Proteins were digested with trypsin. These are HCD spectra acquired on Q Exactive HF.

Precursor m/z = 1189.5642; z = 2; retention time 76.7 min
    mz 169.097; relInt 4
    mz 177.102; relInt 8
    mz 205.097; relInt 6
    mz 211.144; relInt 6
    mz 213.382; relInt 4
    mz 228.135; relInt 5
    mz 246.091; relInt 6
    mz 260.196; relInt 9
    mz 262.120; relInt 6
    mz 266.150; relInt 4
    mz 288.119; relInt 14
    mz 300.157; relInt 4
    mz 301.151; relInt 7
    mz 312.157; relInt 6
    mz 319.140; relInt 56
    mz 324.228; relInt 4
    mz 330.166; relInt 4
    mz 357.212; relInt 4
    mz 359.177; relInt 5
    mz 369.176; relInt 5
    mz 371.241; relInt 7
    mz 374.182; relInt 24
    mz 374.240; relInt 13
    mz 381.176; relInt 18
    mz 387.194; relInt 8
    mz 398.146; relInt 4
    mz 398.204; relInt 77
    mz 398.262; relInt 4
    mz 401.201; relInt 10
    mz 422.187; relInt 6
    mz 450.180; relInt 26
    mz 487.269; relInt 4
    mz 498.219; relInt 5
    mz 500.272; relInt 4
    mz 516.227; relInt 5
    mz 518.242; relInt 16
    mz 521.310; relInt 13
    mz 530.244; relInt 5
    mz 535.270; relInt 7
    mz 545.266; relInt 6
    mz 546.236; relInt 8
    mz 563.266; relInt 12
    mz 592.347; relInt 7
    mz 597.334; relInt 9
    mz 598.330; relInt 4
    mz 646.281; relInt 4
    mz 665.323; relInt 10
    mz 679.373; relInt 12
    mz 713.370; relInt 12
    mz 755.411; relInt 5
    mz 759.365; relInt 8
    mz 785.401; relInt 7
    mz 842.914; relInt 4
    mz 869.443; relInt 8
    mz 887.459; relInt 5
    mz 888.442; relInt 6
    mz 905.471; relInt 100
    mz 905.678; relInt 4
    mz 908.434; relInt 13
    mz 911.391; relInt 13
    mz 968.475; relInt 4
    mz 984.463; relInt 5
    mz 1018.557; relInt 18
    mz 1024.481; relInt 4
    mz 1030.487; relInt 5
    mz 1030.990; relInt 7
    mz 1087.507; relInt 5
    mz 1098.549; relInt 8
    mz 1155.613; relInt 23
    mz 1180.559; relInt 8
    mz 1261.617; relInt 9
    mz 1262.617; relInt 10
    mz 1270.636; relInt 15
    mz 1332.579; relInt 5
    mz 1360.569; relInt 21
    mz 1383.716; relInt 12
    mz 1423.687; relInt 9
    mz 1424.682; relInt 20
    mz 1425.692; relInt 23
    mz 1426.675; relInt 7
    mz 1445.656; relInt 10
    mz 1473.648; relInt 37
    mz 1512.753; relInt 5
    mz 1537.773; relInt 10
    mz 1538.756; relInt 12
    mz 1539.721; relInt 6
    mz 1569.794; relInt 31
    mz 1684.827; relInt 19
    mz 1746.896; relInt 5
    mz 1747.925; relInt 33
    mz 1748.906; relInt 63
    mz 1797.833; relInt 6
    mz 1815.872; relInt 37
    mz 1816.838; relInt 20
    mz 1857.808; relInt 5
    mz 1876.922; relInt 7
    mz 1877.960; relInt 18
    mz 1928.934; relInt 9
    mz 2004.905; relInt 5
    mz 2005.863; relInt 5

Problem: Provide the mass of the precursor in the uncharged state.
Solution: It comes to 2377.114 Da, via (m/z − 1.00728) × 2.

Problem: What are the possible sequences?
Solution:
1. GFNMIMDGELDHLPESAFNLK (confident)

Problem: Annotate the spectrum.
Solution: a2 = 177.102 | b2 = 205.097 | LP internal = 211.144 | NL internal = 228.135 | NM internal = 246.091 | y2 = 260.196 | FN internal = 262.120 | ESA internal = 288.119 | GEL internal = 300.157 | b3 = 319.140 | y3-NH3 = 357.212 | NMI internal = 359.177 | y3 = 374.240 | a4 = 422.187 | b4 = 450.180 | y4 = 521.310 | a5 = 535.270 | b5-NH3 = 546.236 | b5 = 563.266 | y5 = 592.347 | PESAFN internal = 646.281 | y6 = 679.373 | y14++ = 785.401 | y15++ = 842.914 | y8-H2O = 887.459 | y8-NH3 = 888.442 | y8 = 905.471 | y16++ = 908.434 | y9 = 1018.557 | y18++ = 1030.487 | y18++ isotope = 1030.990 | y19++ = 1087.507 | y10 = 1155.613 | precursor-H2O++ = 1180.559 | y11 = 1270.636 | a12 = 1332.579 | b12 = 1360.569 | y12 = 1383.716 | a13 = 1445.656 | b13 = 1473.648 | y13 = 1512.753 | y14 = 1569.794 | y15 = 1684.827 | y16-H2O = 1797.833 | y16 = 1815.872 | b17 = 1857.808 | y17 = 1928.934 | b18 = 2004.905

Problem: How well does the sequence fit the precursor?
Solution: The error is +2.4 ppm relative to the theoretical m/z of 1189.5614.